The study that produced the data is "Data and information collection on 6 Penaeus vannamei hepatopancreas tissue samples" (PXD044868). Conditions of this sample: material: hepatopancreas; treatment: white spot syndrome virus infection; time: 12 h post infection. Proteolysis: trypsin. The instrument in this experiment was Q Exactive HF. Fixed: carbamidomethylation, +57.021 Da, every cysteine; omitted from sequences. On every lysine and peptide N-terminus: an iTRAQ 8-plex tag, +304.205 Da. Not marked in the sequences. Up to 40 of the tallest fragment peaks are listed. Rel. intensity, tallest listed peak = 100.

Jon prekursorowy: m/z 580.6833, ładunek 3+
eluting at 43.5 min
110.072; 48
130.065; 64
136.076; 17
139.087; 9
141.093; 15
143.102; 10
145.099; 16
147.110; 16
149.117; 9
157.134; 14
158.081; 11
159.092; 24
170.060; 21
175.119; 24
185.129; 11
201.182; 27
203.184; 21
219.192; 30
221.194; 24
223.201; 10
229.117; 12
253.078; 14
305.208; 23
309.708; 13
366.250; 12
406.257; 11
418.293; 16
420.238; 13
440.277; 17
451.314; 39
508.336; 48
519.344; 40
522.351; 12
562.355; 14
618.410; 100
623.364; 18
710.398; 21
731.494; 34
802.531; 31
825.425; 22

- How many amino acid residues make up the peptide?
  Its length is 11 residues.

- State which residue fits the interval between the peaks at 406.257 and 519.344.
  The observed gap, 113.087, agrees with the residue mass of leucine or isoleucine (L/I), 113.084.

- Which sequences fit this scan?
  TLVIALDSDGK (confidence 99%)

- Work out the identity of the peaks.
  451.314,y1
508.336,y2
623.364,y3
710.398,y4
825.425,y5
406.257,b1
519.344,b2
618.410,b3
731.494,b4
802.531,b5

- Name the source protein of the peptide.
  Glucosidase II subunit alpha (C7M84_001073, A0A3R7PRD0), residues 802 to 812.

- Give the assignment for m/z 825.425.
  At m/z 825.425: y5, corresponding to the last 5 residues (DSDGK), charge 1+.